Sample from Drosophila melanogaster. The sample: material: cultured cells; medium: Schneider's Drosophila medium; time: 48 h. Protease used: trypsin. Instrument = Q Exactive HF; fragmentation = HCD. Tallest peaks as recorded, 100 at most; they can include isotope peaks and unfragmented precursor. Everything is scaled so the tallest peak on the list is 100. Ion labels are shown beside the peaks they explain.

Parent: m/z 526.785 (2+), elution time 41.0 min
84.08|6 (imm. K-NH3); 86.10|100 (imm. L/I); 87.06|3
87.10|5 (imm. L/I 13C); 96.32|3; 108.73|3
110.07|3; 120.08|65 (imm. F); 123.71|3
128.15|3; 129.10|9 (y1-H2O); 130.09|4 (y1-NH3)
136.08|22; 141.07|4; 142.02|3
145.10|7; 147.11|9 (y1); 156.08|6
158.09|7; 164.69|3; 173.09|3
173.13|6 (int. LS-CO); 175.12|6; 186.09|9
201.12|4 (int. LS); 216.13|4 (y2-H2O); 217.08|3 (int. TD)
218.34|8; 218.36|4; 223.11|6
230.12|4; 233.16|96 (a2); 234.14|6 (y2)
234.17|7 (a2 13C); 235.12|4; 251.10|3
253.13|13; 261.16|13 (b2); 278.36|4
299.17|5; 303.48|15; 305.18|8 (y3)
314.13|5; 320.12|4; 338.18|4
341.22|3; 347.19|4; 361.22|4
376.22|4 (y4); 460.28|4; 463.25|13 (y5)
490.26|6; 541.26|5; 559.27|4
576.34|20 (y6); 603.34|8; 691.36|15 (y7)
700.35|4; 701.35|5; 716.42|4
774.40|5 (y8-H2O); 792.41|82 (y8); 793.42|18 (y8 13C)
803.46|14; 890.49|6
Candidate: FITDLSAASK
Confidence: 0.99
Other candidates: nothing close
Modified residues: none; Molecular formula: C47H77N11O16; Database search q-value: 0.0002; Measured neutral mass: 1051.555 Da